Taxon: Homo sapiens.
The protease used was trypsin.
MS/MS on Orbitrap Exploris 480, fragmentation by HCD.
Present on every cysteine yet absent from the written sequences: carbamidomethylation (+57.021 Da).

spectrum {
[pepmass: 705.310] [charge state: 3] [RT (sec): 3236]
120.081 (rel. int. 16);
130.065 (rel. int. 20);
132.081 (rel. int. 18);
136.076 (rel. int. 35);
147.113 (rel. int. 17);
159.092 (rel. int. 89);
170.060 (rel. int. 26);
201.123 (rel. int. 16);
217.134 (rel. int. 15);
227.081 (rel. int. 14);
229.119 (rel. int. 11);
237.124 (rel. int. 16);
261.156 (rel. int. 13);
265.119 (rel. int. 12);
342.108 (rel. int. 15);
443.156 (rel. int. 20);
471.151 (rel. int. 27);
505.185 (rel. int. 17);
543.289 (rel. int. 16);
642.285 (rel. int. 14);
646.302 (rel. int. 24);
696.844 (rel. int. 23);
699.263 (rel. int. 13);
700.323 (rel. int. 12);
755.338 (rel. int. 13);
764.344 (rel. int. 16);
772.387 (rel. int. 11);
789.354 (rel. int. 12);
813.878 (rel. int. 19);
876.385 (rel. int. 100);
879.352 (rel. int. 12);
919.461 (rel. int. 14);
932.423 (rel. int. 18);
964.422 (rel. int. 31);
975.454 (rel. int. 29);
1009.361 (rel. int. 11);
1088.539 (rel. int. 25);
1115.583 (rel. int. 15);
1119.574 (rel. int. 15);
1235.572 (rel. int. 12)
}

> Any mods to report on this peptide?
Yes. What should be reported: oxidation on M8.

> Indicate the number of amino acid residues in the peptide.
17 residues long.

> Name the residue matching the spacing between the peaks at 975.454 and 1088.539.
Observed difference: 113.085. Matching residue: leucine or isoleucine (L/I). Residue mass: 113.084.

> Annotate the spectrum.
876.385 is y7; 159.092 is imm(W); 136.076 is imm(Y); 964.422 is y16^2+; 975.454 is y8; 1088.539 is y9; 813.878 is y13^2+; 932.423 is y16-CH4SO^2+; 147.113 is y1; 764.344 is y12^2+; 120.081 is imm(F); 201.123 is internal EV-CO; 642.285 is y5; 261.156 is y2; 755.338 is y12-H2O^2+; 789.354 is y6; 1235.572 is y10; 879.352 is b7; 229.119 is internal EV

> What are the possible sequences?
WGDEVEYM[+15.9949]LVSFDHENK
Confidence in the match: 0.99